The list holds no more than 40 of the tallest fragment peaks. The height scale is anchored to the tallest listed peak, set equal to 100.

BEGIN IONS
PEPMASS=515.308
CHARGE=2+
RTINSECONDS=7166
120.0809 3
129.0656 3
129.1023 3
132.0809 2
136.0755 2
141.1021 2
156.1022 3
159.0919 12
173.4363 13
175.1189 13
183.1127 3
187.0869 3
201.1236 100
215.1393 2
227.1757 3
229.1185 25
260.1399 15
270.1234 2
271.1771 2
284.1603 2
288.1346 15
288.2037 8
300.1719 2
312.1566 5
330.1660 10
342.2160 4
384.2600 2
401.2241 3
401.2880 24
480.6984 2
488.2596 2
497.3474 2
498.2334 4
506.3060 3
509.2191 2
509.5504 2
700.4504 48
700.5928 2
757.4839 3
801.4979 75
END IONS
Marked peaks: 175.1189: y1, 288.2037: y2, 401.2880: y3, 700.4504: y5, 801.4979: y6, 229.1185: b2, 330.1660: b3, 271.1771: y2-NH3, 384.2600: y3-NH3, 497.3474: y4-NH3, 342.2160: y5-NH3(2+), 312.1566: b3-H2O, 498.2334: b4-H2O, 201.1236: a2, 506.3060: prec-H2O(2+), 215.1393: int. IT, 227.1757: int. IL, 260.1399: int. TW-CO, 270.1234: int. TW-H2O, 288.1346: int. TW, 300.1719: int. WI, 401.2241: int. ITW, 159.0919: imm(W)
Possible peptides: {"DITWILLR": "confident, 99%"}
Modifications: none
Chemical formula: C49H80N12O12
Monoisotopic mass: 1028.6019 Da
Cleavages seen: 5 of 7
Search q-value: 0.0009
Taxon: Mus musculus
Neutral mass: 1028.601 Da
Order not fixed by the main ion series: D1-I2, W4-I5

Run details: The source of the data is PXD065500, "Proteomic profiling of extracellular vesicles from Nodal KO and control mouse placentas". Taxon: Mus musculus. Sample details: material: placental extracellular vesicles; time: embryonic day 10.5; extract: size exclusion chromatography EVs, gel band. Cleavage enzyme: trypsin. Note that the instrument was Orbitrap Fusion.